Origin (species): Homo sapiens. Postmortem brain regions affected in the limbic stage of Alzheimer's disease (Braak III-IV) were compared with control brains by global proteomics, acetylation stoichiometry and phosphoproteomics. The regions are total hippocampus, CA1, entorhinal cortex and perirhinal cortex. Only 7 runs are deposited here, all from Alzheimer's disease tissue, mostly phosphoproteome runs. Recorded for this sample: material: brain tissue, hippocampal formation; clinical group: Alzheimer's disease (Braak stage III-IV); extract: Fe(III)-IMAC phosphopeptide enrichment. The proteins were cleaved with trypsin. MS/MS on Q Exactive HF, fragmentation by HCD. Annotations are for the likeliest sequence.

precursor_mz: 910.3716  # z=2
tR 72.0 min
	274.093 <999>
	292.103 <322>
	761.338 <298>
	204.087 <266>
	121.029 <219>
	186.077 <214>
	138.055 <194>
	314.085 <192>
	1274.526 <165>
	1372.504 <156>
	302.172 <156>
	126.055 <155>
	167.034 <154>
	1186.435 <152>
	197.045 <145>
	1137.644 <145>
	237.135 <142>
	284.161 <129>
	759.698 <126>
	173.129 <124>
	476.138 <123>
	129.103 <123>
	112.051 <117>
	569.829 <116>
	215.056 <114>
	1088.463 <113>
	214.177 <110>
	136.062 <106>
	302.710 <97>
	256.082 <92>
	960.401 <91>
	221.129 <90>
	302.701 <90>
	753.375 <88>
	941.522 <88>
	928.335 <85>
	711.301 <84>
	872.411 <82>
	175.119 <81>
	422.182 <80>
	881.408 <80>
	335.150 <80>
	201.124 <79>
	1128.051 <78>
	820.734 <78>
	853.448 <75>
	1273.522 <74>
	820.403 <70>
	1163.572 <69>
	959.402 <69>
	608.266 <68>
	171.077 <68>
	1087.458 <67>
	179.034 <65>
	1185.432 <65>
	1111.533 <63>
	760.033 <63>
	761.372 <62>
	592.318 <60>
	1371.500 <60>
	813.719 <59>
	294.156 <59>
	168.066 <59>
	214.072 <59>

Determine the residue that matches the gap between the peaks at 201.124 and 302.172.
Spacing 101.048 -> threonine (T), residue mass 101.048.

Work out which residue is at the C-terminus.
R, that is, arginine.

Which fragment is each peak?
y1	175.12
y2	335.15
y3	422.18
y7	761.34
y8	928.34
y11	1185.43
y13	1371.50
b2	201.12
b3	302.17
y9-98	959.40
y11-98	1087.46
y13-98	1273.52
b3-18	284.16
a2	173.13

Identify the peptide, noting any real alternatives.
#1 SLTFGEGAES[+79.9663]PGGQSC[+57.0215]R, confident

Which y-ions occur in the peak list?
y1, y2, y3, y7, y8, y11 and y13.